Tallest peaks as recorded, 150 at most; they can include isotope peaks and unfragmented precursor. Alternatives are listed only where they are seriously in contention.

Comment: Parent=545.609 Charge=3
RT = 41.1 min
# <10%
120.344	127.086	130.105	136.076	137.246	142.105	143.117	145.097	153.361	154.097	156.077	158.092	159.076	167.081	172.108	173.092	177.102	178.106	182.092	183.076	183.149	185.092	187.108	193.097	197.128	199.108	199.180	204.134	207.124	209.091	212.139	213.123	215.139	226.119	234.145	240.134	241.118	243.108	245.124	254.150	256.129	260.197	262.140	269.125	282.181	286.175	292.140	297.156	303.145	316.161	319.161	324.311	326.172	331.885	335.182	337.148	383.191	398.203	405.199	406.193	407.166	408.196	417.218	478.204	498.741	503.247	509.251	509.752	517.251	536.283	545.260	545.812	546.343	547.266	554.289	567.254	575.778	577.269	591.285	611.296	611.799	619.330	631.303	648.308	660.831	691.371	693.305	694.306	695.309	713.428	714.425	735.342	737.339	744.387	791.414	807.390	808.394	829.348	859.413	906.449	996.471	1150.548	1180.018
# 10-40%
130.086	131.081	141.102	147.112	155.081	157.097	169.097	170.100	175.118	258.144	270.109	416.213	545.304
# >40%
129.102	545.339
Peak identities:
147.112	y(1) +K
262.140	y(2) +D
319.161	y(3) +G
416.213	y(4) +P
503.247	y(5) +S
631.303	y(7) +GA
744.387	y(8) +I
859.413	y(9) +D
996.471	y(10) +H
498.741	y(10)^2
547.266	y(11)^2 +P
1150.548	y(12) +G
575.778	y(12)^2
611.296	y(13)^2 +A
660.831	y(14)^2 +V
157.097	b(2) +GV
130.086	y(1)-NH3
398.203	y(4)-H2O
226.119	b(3)-H2O
297.156	b(4)-H2O
129.102	a(2)
240.134	internal-VSA-H2O
256.129	internal-ASP
258.144	internal-VSA
270.109	internal-PGD
292.140	internal-GPH
407.166	internal-GPHD
591.285	internal-PHDIGA
130.105	a(2)+i
417.218	y(4)+i
611.799	y(13)^2+i
Plausible peptides:
1) GVSAVAGPHDIGASPGDK 0.99
Modifications: none
Molecular formula: C69H111N21O25
Intensity explained: 37%
Cleavages seen: 14 of 17
Protein: DIS3-like exonuclease 2 (DIS3L2, Q8IYB7)
Position in protein: 18-35
Protein's organism: Homo sapiens
Precursor neutral mass: 1633.805 Da
Residues the ladder does not order: G1-V2, S3-A4, G12-A13

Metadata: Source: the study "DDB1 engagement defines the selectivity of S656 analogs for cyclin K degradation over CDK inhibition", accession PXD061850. Organism: Homo sapiens. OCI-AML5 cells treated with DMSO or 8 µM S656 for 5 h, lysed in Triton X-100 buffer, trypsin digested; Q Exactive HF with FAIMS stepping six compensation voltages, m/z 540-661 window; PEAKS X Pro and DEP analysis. Recorded for this sample: strain: OCI-AML5; material: cells. Cleaved with trypsin. Instrument: Q Exactive HF (fragmentation by HCD).